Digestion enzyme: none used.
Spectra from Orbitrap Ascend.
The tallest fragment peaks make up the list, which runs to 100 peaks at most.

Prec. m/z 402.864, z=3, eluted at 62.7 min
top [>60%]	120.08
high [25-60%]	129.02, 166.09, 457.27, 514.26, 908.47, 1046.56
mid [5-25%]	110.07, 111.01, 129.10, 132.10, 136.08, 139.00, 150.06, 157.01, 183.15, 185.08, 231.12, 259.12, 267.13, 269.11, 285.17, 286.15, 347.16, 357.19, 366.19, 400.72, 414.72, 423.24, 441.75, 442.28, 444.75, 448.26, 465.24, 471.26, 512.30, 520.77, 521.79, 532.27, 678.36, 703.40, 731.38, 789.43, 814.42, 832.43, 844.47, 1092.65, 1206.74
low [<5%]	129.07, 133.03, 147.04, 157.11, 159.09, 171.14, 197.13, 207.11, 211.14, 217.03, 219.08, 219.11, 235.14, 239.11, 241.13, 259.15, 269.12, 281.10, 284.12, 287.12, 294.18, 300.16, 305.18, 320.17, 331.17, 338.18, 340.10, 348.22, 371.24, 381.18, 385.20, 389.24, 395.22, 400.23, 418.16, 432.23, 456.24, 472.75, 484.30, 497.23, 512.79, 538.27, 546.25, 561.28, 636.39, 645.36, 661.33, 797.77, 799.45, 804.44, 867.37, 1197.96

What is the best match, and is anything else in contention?
RELDFKHMM
P(correct): 99%

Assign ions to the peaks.
m/z 150.06: y1
m/z 281.10: y2
m/z 418.16: y3
m/z 546.25: y4
m/z 347.16: y5^2
m/z 286.15: b2
m/z 514.26: b4
m/z 661.33: b5
m/z 331.17: b5^2
m/z 789.43: b6
m/z 395.22: b6^2
m/z 269.12: b2-NH3
m/z 497.23: b4-NH3
m/z 908.47: b7-H2O
m/z 371.24: a3
m/z 110.07: imm H
m/z 120.08: imm F

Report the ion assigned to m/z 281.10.
The peak at m/z 281.10 is assigned to y2, which represents the last 2 residues (MM), charge 1+.